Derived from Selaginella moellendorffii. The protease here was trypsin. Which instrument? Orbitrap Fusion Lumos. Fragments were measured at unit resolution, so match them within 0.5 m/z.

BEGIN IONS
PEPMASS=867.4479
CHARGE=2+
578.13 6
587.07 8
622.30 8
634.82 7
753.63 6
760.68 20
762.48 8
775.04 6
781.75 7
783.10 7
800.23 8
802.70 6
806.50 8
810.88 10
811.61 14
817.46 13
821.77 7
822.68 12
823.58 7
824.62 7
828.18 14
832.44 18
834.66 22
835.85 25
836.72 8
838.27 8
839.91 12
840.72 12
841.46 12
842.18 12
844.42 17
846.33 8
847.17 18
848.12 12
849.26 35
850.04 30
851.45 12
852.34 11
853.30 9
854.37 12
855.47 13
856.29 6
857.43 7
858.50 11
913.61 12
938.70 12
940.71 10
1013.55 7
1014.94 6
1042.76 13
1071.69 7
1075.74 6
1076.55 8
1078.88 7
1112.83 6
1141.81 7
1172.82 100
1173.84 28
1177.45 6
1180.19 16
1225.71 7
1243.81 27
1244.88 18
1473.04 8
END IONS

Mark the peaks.
753.63,y6
938.70,y8 +GQ
1075.74,y9 +H
1172.82,y10 +P
587.07,y10^2
1243.81,y11 +A
760.68,y13^2 +YI
1473.04,b13
1225.71,y11-H2O
858.50,prec-H2O^2
1173.84,y10 iso1
1244.88,y11 iso1

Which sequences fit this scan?
1. ITYIAPHGQYSLQDK [99%]

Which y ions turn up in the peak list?
y6, y8, y9, y10, y11 and y13.

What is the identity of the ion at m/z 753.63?
The signal at m/z 753.63 is annotated y6: the last 6 residues (YSLQDK), charge 1+.

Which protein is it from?
V-type proton ATPase catalytic subunit A (SELMODRAFT_167777, D8R3X7), residues 142 to 156.

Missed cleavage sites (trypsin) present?
No missed sites.